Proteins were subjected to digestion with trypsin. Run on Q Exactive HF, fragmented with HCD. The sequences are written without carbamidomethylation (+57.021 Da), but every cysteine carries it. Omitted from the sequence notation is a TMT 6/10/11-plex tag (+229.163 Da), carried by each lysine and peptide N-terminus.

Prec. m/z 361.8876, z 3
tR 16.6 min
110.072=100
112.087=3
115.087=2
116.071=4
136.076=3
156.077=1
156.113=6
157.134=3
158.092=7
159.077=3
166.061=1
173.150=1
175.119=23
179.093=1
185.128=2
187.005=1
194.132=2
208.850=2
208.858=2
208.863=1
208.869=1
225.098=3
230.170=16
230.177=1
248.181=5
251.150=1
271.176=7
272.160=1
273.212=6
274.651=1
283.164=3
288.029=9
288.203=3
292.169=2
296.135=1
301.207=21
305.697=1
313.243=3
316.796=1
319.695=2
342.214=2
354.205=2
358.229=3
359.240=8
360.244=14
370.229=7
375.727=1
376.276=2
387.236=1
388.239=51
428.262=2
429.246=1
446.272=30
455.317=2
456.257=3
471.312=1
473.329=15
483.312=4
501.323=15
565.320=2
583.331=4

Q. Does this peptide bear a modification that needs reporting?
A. The answer is no.

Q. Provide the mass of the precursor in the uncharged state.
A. 1082.641 Da, found by subtracting 1.00728 from the m/z and multiplying the difference by 3.

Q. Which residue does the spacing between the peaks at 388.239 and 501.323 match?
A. Peak-to-peak difference 113.084; matches leucine or isoleucine (L/I), residue mass 113.084.

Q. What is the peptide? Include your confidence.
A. ASLHSAIR - confident, 99%

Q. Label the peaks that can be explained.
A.
110.072 → immonium H
112.087 → immonium R-NH3
157.134 → int(AI-CO)
158.092 → y1-NH3
159.077 → int(SA)
175.119 → y1
185.128 → int(AI)
225.098 → int(HS)
230.170 → intact tag
251.150 → int(LH)
271.176 → y2-NH3
272.160 → int(SAI)
273.212 → a1
283.164 → y5-H2O++
288.203 → y2
292.169 → y5++
296.135 → int(HSA)
301.207 → b1
319.695 → b4++
342.214 → y3-NH3
354.205 → b5-H2O++
359.240 → y3
360.244 → a2
370.229 → b2-H2O
388.239 → b2
428.262 → y4-H2O
429.246 → y4-NH3
446.272 → y4
473.329 → a3
483.312 → b3-H2O
501.323 → b3
565.320 → y5-H2O
583.331 → y5

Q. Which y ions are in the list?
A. y1, y2, y3, y4 and y5.